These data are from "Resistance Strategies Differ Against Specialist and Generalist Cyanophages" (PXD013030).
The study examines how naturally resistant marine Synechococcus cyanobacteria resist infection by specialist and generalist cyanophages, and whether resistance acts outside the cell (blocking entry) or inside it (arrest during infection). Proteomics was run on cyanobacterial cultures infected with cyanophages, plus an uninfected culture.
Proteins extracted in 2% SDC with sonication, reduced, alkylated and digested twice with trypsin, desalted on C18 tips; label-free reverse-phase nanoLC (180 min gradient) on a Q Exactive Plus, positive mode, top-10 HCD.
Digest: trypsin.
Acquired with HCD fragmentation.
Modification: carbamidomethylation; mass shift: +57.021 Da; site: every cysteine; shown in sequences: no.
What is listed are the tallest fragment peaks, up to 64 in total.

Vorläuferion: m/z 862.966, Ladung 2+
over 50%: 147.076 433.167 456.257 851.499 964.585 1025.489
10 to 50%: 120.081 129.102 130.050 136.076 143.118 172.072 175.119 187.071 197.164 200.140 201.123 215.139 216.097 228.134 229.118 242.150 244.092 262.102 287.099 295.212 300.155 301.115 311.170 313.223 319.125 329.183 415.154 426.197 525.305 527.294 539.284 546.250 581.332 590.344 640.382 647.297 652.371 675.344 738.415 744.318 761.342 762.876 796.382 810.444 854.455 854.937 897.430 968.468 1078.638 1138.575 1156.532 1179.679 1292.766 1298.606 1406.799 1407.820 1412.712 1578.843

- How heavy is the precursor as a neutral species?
  A neutral mass of 1723.917 Da follows from (m/z − 1.00728) × 2.

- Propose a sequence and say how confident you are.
  1. KALPDGGVIINTLNGDQ [very strong, 99%]

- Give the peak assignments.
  {"130.050": "y1-NH3", "147.076": "y1", "172.072": "NG internal", "200.140": "b2", "215.139": "TL internal", "216.097": "NT internal", "228.134": "IN internal", "244.092": "y2-H2O", "262.102": "y2", "287.099": "NGD internal", "295.212": "b3-H2O", "301.115": "y3-H2O", "311.170": "INT-H2O internal", "313.223": "b3", "319.125": "y3", "329.183": "INT internal", "415.154": "y4-H2O", "426.197": "PDGGV internal", "433.167": "y4", "525.305": "b5", "539.284": "PDGGVI internal", "546.250": "y5", "581.332": "b12-H2O++", "590.344": "b12++", "647.297": "y6", "738.415": "b8", "744.318": "y7-NH3", "761.342": "y7", "851.499": "b9", "854.455": "parent-NH3++", "964.585": "b10", "1078.638": "b11", "1179.679": "b12", "1292.766": "b13", "1298.606": "y13-NH3", "1406.799": "b14", "1412.712": "y14", "1578.843": "b16"}

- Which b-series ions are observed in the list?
  b2, b3, b5, b8, b9, b10, b11, b12, b13, b14 and b16.

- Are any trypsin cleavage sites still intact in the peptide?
  Missed after K1; count 1.